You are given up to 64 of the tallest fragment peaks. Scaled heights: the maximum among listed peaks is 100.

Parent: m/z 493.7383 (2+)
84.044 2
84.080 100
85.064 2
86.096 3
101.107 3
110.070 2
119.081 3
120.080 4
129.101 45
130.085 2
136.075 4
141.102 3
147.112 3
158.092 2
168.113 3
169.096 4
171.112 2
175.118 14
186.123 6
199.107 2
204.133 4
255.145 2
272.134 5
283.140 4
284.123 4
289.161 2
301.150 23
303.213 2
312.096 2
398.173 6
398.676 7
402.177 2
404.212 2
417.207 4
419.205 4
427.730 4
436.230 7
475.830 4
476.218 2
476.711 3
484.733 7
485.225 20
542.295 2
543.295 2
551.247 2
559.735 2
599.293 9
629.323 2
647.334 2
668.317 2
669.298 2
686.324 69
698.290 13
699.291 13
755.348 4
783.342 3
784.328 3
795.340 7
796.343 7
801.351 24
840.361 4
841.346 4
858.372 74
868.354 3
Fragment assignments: 175.118 [y1], 289.161 [y2], 436.230 [y3], 599.293 [y4], 686.324 [y5], 801.351 [y6], 858.372 [y7], 186.123 [b2], 301.150 [b3], 551.247 [b5], 158.092 [y1-NH3], 272.134 [y2-NH3], 419.205 [y3-NH3], 668.317 [y5-H2O], 669.298 [y5-NH3], 783.342 [y6-H2O], 784.328 [y6-NH3], 840.361 [y7-H2O], 841.346 [y7-NH3], 168.113 [b2-H2O], 169.096 [b2-NH3], 283.140 [b3-H2O], 284.123 [b3-NH3], 101.107 [a1], 484.733 [p-H2O 2+], 485.225 [p-NH3 2+], 398.173 [internal SYF], 84.080 [immonium K-NH3], 120.080 [immonium F], 136.075 [immonium Y]
Matches:
#1 KGN[Deamidated]SYFNR (near certain, 99%)
Theoretical neutral mass: 985.4617 Da; Mass error: +0.3 ppm; Backbone bonds with an ion: 7 of 7; Measured neutral mass: 985.462 Da

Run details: Taxonomy: Lathyrus oleraceus. The sample: material: chloroplast membrane fraction; extract: sucrose gradient membrane fraction, in-gel tryptic digest. The proteins underwent trypsin digestion. For these measurements the instrument was Orbitrap Eclipse.